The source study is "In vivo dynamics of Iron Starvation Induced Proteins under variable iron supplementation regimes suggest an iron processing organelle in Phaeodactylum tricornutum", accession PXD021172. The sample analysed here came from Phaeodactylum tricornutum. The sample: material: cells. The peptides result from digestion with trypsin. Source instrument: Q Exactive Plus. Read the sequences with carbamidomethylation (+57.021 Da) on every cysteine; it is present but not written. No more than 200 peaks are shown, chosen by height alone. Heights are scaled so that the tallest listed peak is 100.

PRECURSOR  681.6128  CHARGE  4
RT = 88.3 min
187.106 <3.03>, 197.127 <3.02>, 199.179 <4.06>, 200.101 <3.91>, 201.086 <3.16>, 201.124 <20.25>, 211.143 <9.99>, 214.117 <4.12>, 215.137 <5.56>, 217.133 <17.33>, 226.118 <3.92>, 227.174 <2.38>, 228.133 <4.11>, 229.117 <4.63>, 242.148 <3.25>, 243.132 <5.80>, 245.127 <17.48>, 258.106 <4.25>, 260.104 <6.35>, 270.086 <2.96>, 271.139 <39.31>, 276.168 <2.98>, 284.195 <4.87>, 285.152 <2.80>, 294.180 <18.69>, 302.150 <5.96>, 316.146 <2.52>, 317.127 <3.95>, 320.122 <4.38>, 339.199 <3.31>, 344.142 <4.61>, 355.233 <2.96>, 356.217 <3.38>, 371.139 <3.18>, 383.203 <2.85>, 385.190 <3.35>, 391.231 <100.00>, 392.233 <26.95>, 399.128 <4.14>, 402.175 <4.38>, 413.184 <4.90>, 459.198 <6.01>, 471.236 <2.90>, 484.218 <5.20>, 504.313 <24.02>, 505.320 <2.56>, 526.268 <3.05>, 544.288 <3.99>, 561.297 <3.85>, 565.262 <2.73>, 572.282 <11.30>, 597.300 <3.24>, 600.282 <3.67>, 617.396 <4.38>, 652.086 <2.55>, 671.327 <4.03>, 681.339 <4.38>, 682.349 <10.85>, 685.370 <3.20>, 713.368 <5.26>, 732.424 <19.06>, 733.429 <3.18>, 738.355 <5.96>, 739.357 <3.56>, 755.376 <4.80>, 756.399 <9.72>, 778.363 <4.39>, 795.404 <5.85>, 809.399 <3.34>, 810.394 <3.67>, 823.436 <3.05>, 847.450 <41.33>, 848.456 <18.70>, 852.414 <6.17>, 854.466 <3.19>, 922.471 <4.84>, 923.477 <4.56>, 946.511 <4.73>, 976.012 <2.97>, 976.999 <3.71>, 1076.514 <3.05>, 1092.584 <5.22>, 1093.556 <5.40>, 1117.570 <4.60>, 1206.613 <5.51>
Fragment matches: y(2)+ at 294.180 | y(3)+ at 391.231 | y(4)+ at 504.313 | y(5)+ at 617.396 | y(6)+ at 732.424 | y(7)+ at 847.450 | y(8)+ at 946.511 | y(10)+ at 1117.570 | b(3)+ at 271.139 | b(4)+ at 402.175 | b(5)+ at 459.198 | b(6)+ at 572.282 | b(7)+ at 685.370 | b(8)+ at 756.399 | y(2)-H2O+ at 276.168 | y(17)-NH3++ at 976.012 | b(15)-NH3++ at 795.404 | b(16)-H2O++ at 823.436 | b(23)-H2O++ at 1206.613 | a(6)+ at 544.288 | internal IL-CO at 199.179 | internal AQ at 200.101 | internal DI-CO at 201.124 | internal LP at 211.143 | internal NV at 214.117 | internal PF-CO at 217.133 | internal IL at 227.174 | internal DI at 229.117 | internal QL at 242.148 | internal PF at 245.127 | internal EQ at 258.106 | internal QM at 260.104 | internal GIL at 284.195 | internal LGN at 285.152 | internal MGI at 302.150 | internal QMG at 317.127 | internal DDI at 344.142 | internal GILA at 355.233 | y(3)+ 13C at 392.233 | y(4)+ 13C at 505.320 | y(6)+ 13C at 733.429 | y(7)+ 13C at 848.456
Possible peptides:
1. AAQMGILALMVHEQLGNVDDILPFK: 99%
Elemental formula: C122H199N31O35S2
Monoisotopic mass: 2722.4186 Da
Mass error: +1.3 ppm
Explained intensity: 73%
Organism: Phaeodactylum tricornutum
Precursor neutral mass: 2722.422 Da
Order not fixed by the main ion series: A1-Q3, L9-L15, G16-N17, F24-K25